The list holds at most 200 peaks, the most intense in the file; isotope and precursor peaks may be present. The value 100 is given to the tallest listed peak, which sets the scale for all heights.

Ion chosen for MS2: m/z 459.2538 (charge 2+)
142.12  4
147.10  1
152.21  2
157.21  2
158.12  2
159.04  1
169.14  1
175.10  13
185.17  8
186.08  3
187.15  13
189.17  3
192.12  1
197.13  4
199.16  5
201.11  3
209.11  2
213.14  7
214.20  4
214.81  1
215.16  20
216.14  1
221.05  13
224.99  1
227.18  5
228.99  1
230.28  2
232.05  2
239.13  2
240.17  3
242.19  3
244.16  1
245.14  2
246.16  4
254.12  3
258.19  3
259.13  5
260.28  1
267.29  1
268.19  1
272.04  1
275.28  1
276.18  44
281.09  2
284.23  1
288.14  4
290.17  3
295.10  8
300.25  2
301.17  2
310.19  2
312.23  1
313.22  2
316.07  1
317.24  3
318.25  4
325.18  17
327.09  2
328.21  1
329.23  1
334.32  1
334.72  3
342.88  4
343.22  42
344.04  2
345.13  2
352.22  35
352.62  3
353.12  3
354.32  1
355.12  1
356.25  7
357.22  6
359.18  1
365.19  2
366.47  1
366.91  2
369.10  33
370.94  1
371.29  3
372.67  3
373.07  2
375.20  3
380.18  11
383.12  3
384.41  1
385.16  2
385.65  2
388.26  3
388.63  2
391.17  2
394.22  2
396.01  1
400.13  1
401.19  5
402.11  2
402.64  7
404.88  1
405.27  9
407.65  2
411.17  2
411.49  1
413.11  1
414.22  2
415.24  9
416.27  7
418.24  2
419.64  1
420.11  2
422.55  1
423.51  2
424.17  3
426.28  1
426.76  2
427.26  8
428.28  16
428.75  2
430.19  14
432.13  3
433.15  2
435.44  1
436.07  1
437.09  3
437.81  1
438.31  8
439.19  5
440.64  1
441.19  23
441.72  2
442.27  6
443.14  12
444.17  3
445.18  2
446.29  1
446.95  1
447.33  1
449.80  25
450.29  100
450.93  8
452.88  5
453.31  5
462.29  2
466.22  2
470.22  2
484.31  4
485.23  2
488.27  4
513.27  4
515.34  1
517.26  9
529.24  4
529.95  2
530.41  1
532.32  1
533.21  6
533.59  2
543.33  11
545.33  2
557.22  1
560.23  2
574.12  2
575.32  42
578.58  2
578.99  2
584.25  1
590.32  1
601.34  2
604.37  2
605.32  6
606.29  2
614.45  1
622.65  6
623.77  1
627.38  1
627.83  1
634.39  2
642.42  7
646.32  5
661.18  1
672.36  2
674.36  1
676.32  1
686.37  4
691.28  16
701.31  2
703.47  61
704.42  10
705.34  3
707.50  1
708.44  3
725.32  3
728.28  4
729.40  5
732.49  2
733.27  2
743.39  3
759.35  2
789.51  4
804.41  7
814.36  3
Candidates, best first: {"TSSVLSPAR": 0.95}
Modified residues: none | Molecular formula: C38H68N12O14 | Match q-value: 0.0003 | Protein match: Carbohydrate kinase PfkB domain-containing protein (AB1Y20_012510, A0AB34IIX4) | Stretches of unproven order: T1-S2
Annotated peaks:
158.12: y1-NH3
175.10: y1
189.17: b2
246.16: y2
258.19: b3-H2O
276.18: b3
325.18: y3-H2O
343.22: y3
375.20: b4
430.19: y4
450.29: prec-H2O^2
470.22: b5-H2O
488.27: b5
543.33: y5
575.32: b6
642.42: y6
729.40: y7
743.39: b8

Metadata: The sample originates from Prymnesium parvum. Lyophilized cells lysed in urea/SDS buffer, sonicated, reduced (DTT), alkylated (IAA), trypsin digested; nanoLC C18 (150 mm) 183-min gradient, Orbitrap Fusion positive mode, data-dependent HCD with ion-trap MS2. Sample details: strain: 12B1; material: lyophilized cell pellet; extract: tryptic peptides (urea/SDS lysate). For digestion, trypsin was used. Acquisition: CID on Orbitrap Fusion. Fragments were measured at unit resolution, so match them within 0.5 m/z.